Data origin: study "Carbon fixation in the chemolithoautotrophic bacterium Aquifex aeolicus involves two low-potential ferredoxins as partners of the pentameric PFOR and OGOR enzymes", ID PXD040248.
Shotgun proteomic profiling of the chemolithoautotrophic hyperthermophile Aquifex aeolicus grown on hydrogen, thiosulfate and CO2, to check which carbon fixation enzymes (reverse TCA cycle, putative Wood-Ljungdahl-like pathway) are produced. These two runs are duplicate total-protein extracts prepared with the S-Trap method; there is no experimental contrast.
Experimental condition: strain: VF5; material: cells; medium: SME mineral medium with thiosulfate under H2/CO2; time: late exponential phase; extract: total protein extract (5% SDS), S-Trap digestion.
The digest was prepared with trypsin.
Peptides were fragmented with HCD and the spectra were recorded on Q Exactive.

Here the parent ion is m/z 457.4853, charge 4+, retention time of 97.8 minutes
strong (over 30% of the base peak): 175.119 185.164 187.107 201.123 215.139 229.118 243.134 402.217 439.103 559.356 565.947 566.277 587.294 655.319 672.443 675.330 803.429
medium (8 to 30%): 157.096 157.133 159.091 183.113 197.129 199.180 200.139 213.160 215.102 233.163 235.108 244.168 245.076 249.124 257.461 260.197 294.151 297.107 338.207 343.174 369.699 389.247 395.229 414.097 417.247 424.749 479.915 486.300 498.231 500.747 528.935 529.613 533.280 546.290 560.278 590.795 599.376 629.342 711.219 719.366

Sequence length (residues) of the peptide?
14 residues long.

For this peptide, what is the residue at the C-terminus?
Arginine (R)

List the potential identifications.
IEFKEDYVKEELER, confident, 99%

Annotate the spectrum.
175.119	y1
417.247	y3
546.290	y4
675.330	y5
803.429	y6
402.217	y6++
533.280	y8++
590.795	y9++
655.319	y10++
719.366	y11++
479.915	y11+++
528.935	y12+++
243.134	b2
215.139	a2